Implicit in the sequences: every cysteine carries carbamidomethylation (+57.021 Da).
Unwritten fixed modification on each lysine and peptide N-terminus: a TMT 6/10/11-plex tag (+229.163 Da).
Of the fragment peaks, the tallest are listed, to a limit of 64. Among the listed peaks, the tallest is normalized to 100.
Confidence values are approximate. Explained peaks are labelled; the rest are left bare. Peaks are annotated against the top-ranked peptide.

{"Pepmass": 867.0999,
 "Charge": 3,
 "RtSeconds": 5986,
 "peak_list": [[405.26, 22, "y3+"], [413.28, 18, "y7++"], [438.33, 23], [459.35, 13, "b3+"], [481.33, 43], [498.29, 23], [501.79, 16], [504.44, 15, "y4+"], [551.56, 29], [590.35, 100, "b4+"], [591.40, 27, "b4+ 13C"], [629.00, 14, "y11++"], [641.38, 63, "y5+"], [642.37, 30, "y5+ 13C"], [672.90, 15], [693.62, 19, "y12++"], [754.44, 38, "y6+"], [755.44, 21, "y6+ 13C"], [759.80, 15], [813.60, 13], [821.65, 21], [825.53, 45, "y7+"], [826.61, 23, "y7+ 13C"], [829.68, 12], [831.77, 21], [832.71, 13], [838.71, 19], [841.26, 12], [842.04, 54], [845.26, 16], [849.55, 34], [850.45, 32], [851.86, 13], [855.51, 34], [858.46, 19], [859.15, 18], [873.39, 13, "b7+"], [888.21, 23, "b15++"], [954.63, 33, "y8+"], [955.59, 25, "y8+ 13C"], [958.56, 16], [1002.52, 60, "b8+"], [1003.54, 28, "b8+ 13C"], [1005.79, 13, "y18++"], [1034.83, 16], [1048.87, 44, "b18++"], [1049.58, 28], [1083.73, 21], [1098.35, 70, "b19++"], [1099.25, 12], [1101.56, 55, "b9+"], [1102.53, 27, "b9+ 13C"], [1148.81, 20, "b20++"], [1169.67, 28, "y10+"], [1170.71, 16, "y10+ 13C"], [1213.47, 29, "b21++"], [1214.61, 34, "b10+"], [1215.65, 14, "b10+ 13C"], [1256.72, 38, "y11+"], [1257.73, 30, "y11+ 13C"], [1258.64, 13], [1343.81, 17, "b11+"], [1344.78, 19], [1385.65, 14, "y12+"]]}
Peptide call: GTAMPGEEVLESSQEALHVTER (near certain, 99%)
Chemical formula: C106[13C]4H180N29[15N]O40S
Theoretical neutral mass: 2598.2798 Da
Explained intensity: 63%
Backbone bonds with an ion: 16 of 21
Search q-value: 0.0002
Protein's organism: Homo sapiens
Order not fixed by the main ion series: G1-A3, P5-E7, S13-Q14

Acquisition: Species of origin: Homo sapiens. Digestion of the proteins employed trypsin. Fragmentation mode: CID. Fragment masses are of low resolution, good to about 0.5 m/z.